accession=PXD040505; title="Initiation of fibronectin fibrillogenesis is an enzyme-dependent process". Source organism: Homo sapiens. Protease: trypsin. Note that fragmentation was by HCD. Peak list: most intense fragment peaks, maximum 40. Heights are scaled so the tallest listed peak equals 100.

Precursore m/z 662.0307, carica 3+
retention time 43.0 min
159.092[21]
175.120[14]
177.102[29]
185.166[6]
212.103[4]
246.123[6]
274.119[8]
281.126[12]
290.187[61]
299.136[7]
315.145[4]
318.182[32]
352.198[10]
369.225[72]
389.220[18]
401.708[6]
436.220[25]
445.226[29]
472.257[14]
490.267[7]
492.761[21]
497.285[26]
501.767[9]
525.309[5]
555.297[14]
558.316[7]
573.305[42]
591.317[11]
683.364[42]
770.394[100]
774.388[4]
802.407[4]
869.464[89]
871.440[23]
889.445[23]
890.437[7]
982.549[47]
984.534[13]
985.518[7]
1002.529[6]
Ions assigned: 159.092 = W immonium; 175.120 = y1; 177.102 = a1; 212.103 = internal PN; 246.123 = internal SW-CO; 274.119 = internal SW; 281.126 = internal PNS-H2O; 290.187 = a2; 299.136 = internal PNS; 315.145 = internal WQ; 318.182 = b2; 352.198 = y3-NH3; 369.225 = y3; 389.220 = b3; 472.257 = b4-H2O; 490.267 = b4; 497.285 = y4; 525.309 = internal PNSLL; 573.305 = b5-H2O; 591.317 = b5; 683.364 = y5; 770.394 = y6; 802.407 = b7; 869.464 = y7; 871.440 = b8-H2O; 889.445 = b8; 982.549 = y8; 1002.529 = b9
Peptide: (cam)-FLATTPNSLLVSWQPPR, 50%